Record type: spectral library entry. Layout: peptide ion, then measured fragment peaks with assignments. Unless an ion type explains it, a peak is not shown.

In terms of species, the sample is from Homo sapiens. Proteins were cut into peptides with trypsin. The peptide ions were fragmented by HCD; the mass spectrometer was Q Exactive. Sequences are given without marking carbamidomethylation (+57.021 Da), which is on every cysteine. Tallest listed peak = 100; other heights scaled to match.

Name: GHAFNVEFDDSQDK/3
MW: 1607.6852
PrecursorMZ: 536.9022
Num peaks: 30
147.11 24 y1
167.09 26 a2
195.09 100 b2
248.11 13 b3-H2O
262.14 52 y2
266.12 88 b3
331.12 11 DSQ internal
354.14 42 y6++
372.19 15 y3-H2O
373.17 11 y3-NH3
378.13 8 FDD internal
385.20 11 a4
390.20 14 y3
413.19 26 b4
459.22 9 y4-H2O
477.23 67 y4
492.20 11 y8++
499.24 9 a5
510.21 11 b5-NH3
527.24 92 b5
574.25 9 y5-H2O
592.26 61 y5
598.31 12 a6
609.28 13 b6-NH3
626.30 56 b6
707.28 68 y6
755.35 10 b7
854.35 74 y7
965.39 10 y8-H2O
983.38 10 y8
Certainty: almost certain, 99%